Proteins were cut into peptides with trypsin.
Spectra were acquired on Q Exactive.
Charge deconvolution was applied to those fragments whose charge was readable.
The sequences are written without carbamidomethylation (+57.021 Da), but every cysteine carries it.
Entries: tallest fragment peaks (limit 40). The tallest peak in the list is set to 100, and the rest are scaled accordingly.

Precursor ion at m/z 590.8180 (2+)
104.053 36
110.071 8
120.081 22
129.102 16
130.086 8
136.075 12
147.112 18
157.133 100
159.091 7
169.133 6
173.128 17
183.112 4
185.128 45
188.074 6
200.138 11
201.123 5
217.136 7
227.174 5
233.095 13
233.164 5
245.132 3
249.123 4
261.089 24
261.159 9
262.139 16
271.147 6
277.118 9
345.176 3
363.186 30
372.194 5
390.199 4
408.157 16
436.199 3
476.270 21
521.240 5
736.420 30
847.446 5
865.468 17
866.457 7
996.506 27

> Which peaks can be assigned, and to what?
Imm-M 104.053, Imm-F 120.081, y1-H2O+ 129.102, y1-NH3+ 130.086, y1+ 147.112, a2+ 157.133, b2+ 185.128, int(LM-CO) 217.136, int(LL) 227.174, int(ME-CO) 233.095, int(FL-CO) 233.164, int(LM) 245.132, int(EF-CO) 249.123, int(ME) 261.089, int(FL) 261.159, y2+ 262.139, int(EF) 277.118, y3-H2O+ 345.176, y3+ 363.186, int(EFL) 390.199, int(MEF) 408.157, y4+ 476.270, int(LMEF) 521.240, y6+ 736.420, y7-H2O+ 847.446, y7+ 865.468, y8+ 996.506

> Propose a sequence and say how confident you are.
1. ALMEFLLTDK	99%

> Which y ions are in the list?
y1, y2, y3, y4, y6, y7 and y8.

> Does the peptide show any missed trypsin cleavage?
Zero.